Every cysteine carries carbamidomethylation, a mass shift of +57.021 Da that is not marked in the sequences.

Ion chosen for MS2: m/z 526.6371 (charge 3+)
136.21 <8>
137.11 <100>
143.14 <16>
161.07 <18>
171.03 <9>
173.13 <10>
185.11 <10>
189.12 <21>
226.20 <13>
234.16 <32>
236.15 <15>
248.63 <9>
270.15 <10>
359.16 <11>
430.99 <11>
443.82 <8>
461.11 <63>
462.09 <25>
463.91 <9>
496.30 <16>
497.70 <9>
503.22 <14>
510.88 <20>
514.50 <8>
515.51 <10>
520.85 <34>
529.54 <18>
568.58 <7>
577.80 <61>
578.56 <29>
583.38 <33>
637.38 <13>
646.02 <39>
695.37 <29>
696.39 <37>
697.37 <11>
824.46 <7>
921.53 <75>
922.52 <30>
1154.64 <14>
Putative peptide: STVK[+8.0142]PK[+8.0142]PQLSHSSR[+10.0083]
Estimated confidence: 99%
Other possibilities: -
Modified residues: a heavy SILAC label on K4, a heavy SILAC label on K6 and a heavy SILAC label on R14; Precursor mass error: -0.1 ppm; Bond coverage: 12 of 13; Neutral mass: 1576.889 Da
Fragment assignments:
185.11: y1
359.16: y3
496.30: y4
248.63: y4(2+)
583.38: y5
696.39: y6
824.46: y7
921.53: y8
461.11: y8(2+)
529.54: y9(2+)
1154.64: y10
577.80: y10(2+)
646.02: y11(2+)
695.37: y12(2+)
497.70: y13(3+)
189.12: b2
171.03: b2-H2O
270.15: b3-H2O
161.07: a2
520.85: precursor-H2O(3+)
922.52: y8+i

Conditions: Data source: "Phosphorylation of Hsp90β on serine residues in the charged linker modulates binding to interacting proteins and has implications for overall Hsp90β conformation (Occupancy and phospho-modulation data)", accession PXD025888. The sample under study is from Homo sapiens. Spectra from Orbitrap Fusion. Fragment masses are of low resolution, good to about 0.5 m/z.